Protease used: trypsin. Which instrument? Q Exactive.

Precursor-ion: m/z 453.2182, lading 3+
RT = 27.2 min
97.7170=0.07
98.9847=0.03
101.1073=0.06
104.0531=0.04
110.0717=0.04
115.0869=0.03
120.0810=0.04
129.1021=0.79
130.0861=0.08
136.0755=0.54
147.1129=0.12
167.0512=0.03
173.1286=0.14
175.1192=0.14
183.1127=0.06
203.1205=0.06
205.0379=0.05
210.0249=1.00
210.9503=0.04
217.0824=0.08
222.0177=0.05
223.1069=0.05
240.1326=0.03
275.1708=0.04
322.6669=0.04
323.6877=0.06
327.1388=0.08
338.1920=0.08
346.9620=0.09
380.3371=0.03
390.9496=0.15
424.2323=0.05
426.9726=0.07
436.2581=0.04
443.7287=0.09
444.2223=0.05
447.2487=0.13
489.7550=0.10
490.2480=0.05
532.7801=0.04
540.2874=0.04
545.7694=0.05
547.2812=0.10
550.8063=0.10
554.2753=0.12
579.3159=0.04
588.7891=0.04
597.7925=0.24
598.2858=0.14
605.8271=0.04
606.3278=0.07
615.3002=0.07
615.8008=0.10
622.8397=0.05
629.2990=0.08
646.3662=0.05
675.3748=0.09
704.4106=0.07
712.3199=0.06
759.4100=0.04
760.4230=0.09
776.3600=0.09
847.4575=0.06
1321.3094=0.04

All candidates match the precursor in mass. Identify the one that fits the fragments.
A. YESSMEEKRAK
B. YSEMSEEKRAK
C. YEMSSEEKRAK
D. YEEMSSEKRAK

Chosen: B (YSEMSEEKRAK).

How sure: 0.99
Ions assigned: K immonium at 101.1073, M immonium at 104.0531, y(1)-18 at 129.1021, y(1)-17 at 130.0861, Y immonium at 136.0755, y(1) at 147.1129, a(2) at 223.1069, y(7)^2 at 424.2323, y(8)^2 at 489.7550, y(9)-17^2 at 545.7694, y(9)^2 at 554.2753, y(10)-18^2 at 588.7891, y(10)^2 at 597.7925, y(6) at 760.4230, y(7) at 847.4575